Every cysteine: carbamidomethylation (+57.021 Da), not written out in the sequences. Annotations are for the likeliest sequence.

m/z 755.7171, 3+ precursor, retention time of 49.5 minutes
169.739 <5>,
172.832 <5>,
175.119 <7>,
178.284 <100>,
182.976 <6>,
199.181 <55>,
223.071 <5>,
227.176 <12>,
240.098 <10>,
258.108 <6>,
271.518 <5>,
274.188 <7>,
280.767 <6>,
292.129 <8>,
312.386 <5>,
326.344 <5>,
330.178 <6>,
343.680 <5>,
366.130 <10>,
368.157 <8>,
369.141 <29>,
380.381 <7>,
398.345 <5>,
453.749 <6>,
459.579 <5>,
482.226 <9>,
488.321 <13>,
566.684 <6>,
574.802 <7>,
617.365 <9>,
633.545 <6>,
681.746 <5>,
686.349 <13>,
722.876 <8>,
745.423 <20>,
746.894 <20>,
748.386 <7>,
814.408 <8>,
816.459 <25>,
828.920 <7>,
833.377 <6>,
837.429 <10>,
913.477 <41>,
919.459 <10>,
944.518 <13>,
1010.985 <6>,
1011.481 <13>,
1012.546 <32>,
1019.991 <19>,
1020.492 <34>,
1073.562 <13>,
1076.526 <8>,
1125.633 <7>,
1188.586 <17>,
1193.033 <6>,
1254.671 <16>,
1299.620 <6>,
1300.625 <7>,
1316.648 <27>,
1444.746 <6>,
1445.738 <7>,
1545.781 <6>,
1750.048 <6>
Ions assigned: y1 at 175.119, y2 at 274.188, y4 at 488.321, y5 at 617.365, y6 at 745.423, y7 at 816.459, y8 at 944.518, y9 at 1073.562, y10 at 1188.586, y11 at 1316.648, y12 at 1444.746, y12^2 at 722.876, y13 at 1545.781, y14^2 at 837.429, y17^2 at 1019.991, y18^2 at 1076.526, b2 at 227.176, y11-NH3 at 1299.620, y14-NH3^2 at 828.920, y17-H2O^2 at 1010.985, y17-NH3^2 at 1011.481, a2 at 199.181, SDY internal at 366.130, y17^2 iso1 at 1020.492, y11-NH3 iso1 at 1300.625, y12 iso1 at 1445.738
Ranking: {"LISDYQTKQDEQAQETLVR": "secure, 99%"}
Elemental formula: C96H157N27O36 | Theoretical neutral mass: 2264.1285 Da | Bonds covered: 15 of 18 | Observed mass: 2264.129 Da | Order taken from the database: S3-Y5, T16-L17

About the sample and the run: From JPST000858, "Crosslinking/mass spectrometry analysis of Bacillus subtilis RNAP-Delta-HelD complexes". Recorded for this sample: organism: Bacillus subtilis; material: purified RNA polymerase complex; genotype: RNAP from helD and rpoE (delta) deletion strain; treatment: delta and HelD added; extract: unfractionated digest (10%). Enzyme: trypsin. MS instrument: Orbitrap Fusion Lumos.